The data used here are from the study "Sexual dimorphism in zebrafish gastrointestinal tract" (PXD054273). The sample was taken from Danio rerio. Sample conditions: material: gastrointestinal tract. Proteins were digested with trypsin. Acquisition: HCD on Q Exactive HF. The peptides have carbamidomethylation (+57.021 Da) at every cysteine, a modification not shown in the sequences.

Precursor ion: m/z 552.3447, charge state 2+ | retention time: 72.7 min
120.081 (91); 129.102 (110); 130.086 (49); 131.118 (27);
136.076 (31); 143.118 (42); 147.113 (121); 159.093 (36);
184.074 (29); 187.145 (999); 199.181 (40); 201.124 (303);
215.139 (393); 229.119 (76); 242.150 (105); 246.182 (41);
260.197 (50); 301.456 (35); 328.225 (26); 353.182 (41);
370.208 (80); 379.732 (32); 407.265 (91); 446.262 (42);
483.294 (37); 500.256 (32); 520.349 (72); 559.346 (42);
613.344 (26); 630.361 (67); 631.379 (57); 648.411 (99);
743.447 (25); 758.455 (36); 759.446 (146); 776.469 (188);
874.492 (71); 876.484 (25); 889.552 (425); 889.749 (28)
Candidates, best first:
* TLLQQLFLK | very strong, 99%
Mods: none; Formula: C53H90N12O13; Matched intensity: 74%; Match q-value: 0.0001; Species: Danio rerio; Precursor neutral mass: 1102.675 Da; Residues whose order the peaks leave open: T1-L2
Labelled peaks: 147.113 (y1 +K), 260.197 (y2 +L), 407.265 (y3 +F), 520.349 (y4 +L), 648.411 (y5 +Q), 776.469 (y6 +Q), 889.552 (y7 +L), 215.139 (b2 +TL), 328.225 (b3 +L), 129.102 (y1-H2O), 130.086 (y1-NH3), 631.379 (y5-NH3), 759.446 (y6-NH3), 187.145 (a2), 242.150 (int LQ), 370.208 (int LQQ), 483.294 (int LLQQ), 120.081 (imm. F)